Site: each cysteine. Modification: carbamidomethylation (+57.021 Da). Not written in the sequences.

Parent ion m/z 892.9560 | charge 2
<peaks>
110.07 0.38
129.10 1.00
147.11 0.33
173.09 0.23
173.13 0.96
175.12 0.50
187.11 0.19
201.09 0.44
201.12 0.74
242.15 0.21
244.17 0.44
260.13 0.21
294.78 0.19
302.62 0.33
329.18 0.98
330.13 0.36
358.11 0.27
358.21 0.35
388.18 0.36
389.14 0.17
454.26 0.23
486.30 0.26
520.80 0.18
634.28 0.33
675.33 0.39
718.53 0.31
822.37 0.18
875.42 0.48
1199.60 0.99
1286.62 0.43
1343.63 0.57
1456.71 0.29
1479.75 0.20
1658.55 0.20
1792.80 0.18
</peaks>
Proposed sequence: SLQLGSPVTDEGDKNPK - secure
Mods: none | Molecular formula: C75H125N21O29 | Calculated mass: 1783.8952 Da | Share of listed intensity explained: 54% | Bond coverage: 9 of 16 | Organism: Brachypodium distachyon | Measured neutral mass: 1783.897 Da | Order taken from the database: S1-L2, P7-D13
Ion assignments:
  129.10 y1-H2O+
  1199.60 y11+
  329.18 b3+
  173.13 a2+
  201.12 b2+
  1343.63 y13+
  244.17 y2+
  1286.62 y12+
  358.21 y3+
  147.11 y1+
  1456.71 y14+
  486.30 y4+
  242.15 int. LQ

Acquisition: The biological source of the sample is Brachypodium distachyon. Sample conditions: material: leaf; health: healthy; extract: co-immunoprecipitation eluate, in-gel trypsin digest. Proteolysis was carried out with trypsin. Spectrometer: Q Exactive HF. Processing: isotope clusters collapsed and converted to charge 1; other peaks left as measured.